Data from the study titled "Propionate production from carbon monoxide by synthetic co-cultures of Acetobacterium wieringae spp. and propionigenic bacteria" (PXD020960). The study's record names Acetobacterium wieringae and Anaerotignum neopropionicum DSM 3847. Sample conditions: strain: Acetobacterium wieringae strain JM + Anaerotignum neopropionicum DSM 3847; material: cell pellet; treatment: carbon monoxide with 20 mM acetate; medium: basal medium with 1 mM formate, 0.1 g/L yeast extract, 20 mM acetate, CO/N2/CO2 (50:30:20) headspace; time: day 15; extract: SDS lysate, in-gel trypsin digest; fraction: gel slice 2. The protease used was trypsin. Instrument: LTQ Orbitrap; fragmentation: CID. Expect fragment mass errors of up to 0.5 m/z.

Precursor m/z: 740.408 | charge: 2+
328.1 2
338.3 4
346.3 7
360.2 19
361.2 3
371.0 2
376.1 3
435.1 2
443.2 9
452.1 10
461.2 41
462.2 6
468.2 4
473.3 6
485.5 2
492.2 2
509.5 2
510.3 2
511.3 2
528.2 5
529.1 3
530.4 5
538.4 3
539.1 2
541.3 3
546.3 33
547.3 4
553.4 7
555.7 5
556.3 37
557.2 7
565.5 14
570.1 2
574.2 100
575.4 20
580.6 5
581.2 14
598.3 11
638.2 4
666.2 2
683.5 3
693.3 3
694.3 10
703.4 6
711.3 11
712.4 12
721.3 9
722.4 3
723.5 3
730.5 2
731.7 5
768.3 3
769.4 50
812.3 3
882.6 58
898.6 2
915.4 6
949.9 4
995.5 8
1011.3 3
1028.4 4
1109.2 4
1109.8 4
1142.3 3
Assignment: IGAENIIGFLNYR
Certainty: fairly high, 90%
Mods: none
Formula: C68H106N18O19
Calculated monoisotopic mass: 1478.7882 Da
Intensity explained: 35%
Bonds covered: 7 of 12
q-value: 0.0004
Interpreted peaks: 338.3 is y2 | 435.1 is y3-NH3 | 452.1 is y3 | 468.2 is b5-NH3 | 565.5 is y4 | 581.2 is b6-NH3 | 598.3 is b6 | 693.3 is b7-H2O | 694.3 is y5-H2O or b7-NH3 | 711.3 is b7 | 712.4 is y5 | 768.3 is b8 | 769.4 is y6 | 882.6 is y7 | 915.4 is b9 | 995.5 is y8 | 1028.4 is b10